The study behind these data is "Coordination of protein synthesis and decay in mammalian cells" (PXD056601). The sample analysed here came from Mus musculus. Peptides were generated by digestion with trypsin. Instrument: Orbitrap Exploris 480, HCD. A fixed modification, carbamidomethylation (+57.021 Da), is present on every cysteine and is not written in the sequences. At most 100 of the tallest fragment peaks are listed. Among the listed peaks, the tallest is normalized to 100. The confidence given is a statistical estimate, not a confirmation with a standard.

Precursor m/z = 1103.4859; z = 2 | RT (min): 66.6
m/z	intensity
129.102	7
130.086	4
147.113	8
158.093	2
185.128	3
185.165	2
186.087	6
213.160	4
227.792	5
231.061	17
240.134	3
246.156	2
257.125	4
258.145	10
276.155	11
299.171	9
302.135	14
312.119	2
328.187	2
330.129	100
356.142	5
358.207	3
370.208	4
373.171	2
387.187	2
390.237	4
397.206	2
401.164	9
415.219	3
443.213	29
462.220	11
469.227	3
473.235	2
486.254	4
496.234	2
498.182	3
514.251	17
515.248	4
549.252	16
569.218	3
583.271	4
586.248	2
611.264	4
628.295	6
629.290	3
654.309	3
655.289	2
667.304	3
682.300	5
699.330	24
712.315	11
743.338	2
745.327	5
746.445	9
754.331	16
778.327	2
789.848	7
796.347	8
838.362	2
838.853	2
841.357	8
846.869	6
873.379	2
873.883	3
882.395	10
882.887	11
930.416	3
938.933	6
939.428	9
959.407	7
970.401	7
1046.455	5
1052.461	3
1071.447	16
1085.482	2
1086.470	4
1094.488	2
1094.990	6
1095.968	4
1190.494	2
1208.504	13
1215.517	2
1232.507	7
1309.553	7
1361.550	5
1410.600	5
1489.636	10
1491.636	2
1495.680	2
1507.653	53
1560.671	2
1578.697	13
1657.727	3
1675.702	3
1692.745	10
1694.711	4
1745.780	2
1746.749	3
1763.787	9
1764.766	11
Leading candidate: DDVIANAPTTHTEEYSGEEK, 0.90
Theoretical neutral mass: 2204.9710 Da
Explained intensity: 79%
Protein: Protein arginine N-methyltransferase 5 (Prmt5, Q8CIG8)
Position in protein: 165-184
Protein's organism: Mus musculus
Peak identities: 129.102 = y1-H2O, 130.086 = y1-NH3, 147.113 = y1, 158.093 = internal AN-CO, 185.128 = internal IA, 185.165 = internal VI-CO, 186.087 = internal AN, 213.160 = internal VI, 231.061 = b2, 257.125 = internal ANA, 258.145 = y2-H2O, 276.155 = y2, 299.171 = internal IAN, 302.135 = a3, 312.119 = b3-H2O, 328.187 = internal DVI, 330.129 = b3, 370.208 = internal IANA, 387.187 = y3-H2O, 415.219 = a4, 443.213 = b4, 462.220 = y4, 486.254 = a5, 496.234 = b5-H2O, 514.251 = b5, 549.252 = y5, 611.264 = b6-NH3, 628.295 = b6, 667.304 = internal PTTHTE, 682.300 = b7-NH3, 699.330 = b7, 712.315 = y6, 745.327 = y13-H2O++, 754.331 = y13++, 789.848 = y14++, 838.362 = y15-NH3++, 841.357 = y7, 846.869 = y15++, 873.379 = y16-H2O++, 873.883 = y16-NH3++, 882.395 = y16++, 930.416 = y17-NH3++, 938.933 = y17++, 939.428 = y17++ isotope, 970.401 = y8, 1071.447 = y9, 1094.488 = precursor-H2O++, 1094.990 = precursor-NH3++, 1190.494 = y10-H2O, 1208.504 = y10, 1309.553 = y11, 1410.600 = y12, 1489.636 = y13-H2O, 1507.653 = y13, 1560.671 = y14-H2O, 1578.697 = y14, 1657.727 = b15, 1675.702 = y15-NH3, 1692.745 = y15, 1746.749 = y16-NH3, 1763.787 = y16